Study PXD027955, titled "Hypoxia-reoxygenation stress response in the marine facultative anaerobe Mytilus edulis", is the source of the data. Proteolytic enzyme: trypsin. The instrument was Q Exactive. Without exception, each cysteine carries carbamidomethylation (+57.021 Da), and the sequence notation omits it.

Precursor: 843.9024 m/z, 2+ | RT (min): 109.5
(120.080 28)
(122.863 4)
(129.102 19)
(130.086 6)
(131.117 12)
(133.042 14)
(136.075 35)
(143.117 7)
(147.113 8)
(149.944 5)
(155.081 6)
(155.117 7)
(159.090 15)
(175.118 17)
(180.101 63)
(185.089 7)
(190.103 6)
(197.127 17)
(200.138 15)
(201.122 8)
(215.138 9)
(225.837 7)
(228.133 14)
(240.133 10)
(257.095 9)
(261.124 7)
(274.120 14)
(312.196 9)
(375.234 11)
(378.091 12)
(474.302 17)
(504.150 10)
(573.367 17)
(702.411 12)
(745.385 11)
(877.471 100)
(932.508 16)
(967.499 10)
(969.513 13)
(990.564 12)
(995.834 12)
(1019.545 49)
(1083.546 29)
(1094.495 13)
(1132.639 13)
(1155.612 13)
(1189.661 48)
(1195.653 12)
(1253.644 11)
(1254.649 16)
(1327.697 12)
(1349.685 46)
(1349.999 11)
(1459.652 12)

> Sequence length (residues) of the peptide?
14 residues in total.

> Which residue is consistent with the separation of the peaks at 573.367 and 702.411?
Difference 129.044, in line with glutamate (E) (residue mass 129.043).

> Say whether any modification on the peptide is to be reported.
Yep: oxidation on M7.

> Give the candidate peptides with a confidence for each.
{"LCCGLSM(ox)FEVVLSR": 0.99}

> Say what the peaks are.
175.12 [y1] | 375.23 [y3] | 474.30 [y4] | 573.37 [y5] | 702.41 [y6] | 1083.55 [y9] | 1253.64 [y11] | 274.12 [b2] | 1019.55 [y9-CH4SO] | 1349.69 [y12-CH4SO] | 120.08 [imm(F)] | 133.04 [imm(C(cam))] | 1254.65 [y11 13C]